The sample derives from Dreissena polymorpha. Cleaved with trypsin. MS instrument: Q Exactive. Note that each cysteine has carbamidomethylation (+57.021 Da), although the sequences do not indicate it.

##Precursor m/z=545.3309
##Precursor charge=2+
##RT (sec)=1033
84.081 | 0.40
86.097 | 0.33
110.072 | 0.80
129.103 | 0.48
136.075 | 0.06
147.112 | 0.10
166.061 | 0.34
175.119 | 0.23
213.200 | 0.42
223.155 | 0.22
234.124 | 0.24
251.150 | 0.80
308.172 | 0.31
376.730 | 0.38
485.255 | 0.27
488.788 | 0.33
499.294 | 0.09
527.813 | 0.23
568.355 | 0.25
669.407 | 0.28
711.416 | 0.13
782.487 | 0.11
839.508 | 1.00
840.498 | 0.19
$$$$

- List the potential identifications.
  1) LHGITPARPK, probability 0.99

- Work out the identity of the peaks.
  - 84.081: imm(K-NH3)
- 86.097: imm(L/I)
- 110.072: imm(H)
- 129.103: y1-H2O
- 147.112: y1
- 223.155: a2
- 251.150: b2
- 308.172: b3
- 488.788: y9 2+
- 568.355: y5
- 669.407: y6
- 782.487: y7
- 839.508: y8

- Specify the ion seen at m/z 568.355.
  Assignment for m/z 568.355: y5, i.e. the last 5 residues (PARPK), charge 1+.